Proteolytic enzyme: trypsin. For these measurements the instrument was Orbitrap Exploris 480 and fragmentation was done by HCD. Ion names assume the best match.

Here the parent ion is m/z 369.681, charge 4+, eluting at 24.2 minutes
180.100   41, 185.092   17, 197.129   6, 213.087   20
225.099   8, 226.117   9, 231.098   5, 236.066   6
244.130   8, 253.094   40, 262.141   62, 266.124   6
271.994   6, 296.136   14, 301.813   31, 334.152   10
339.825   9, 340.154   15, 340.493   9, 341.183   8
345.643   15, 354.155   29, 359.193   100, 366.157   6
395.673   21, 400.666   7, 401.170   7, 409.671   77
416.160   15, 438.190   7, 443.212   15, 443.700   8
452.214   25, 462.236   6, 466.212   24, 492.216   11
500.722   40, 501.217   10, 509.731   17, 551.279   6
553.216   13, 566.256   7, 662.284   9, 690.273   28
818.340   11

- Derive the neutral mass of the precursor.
  1474.695 Da, from (m/z − 1.00728) × 4.

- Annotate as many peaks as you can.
  y2 +DK (262.141), y3 +P (359.193), y3^2 (180.100), b2 +DH (253.094), b3 +Y (416.160), b4 +H (553.216), b5 +H (690.273), b5^2 (345.643), b6 +Q (818.340), b6^2 (409.671), b7^2 +I (466.212), b8^2 +S (509.731), b8^3 (340.154), y2-18 (244.130), y3-18 (341.183), b6-18^2 (400.666), b8-18^2 (500.722), b8-17^2 (501.217), a2 (225.099), a5 (662.284), int. PD-28 (185.092), int. VP (197.129), int. PD (213.087), int. HQ (266.124), int. HYH (438.190)

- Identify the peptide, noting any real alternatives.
  * DHYHHQISVPDK [firm]

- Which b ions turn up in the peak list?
  b2, b3, b4, b5, b6, b7 and b8.